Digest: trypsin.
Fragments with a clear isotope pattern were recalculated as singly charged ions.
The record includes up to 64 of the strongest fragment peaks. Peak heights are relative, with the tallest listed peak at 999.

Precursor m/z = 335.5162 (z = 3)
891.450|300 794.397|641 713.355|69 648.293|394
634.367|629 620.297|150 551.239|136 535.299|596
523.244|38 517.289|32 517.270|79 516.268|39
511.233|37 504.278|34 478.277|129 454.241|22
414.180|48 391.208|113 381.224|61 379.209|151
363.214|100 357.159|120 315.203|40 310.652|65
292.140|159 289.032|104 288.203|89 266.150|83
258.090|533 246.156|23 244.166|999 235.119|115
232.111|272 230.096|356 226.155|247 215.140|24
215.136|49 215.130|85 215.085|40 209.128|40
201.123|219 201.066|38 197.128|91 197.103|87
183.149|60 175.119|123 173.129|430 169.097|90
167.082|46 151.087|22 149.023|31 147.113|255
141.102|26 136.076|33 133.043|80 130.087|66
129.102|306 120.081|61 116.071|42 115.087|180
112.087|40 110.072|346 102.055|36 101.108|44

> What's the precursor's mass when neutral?
Neutral mass = 3 × (m/z − 1.00728) = 1003.527 Da.

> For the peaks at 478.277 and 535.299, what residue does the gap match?
The step is 57.022; glycine (G) has residue mass 57.021 and matches it.

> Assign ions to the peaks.
imm. K at 101.108; imm. H at 110.072; y1-H2O at 129.102; y1-NH3 at 130.087; imm. C(cam) at 133.043; y1 at 147.113; a2 at 183.149; y2-H2O at 226.155; internal PC[Carbamidomethyl]-CO at 230.096; internal PH at 235.119; y2 at 244.166; internal PC[Carbamidomethyl] at 258.090; internal GPH at 292.140; internal PC[Carbamidomethyl]V at 357.159; y3-H2O at 363.214; y3 at 381.224; internal VGPH at 391.208; internal PC[Carbamidomethyl]VG at 414.180; y4 at 478.277; internal PC[Carbamidomethyl]VGP at 511.233; y5 at 535.299; y6 at 634.367; internal PC[Carbamidomethyl]VGPH at 648.293; y7 at 794.397; y8 at 891.450

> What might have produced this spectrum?
IPC[Carbamidomethyl]VGPHPK [firm, 99%]

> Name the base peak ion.
What appears at m/z 244.166 is y2, namely the last 2 residues (PK), charge 1+.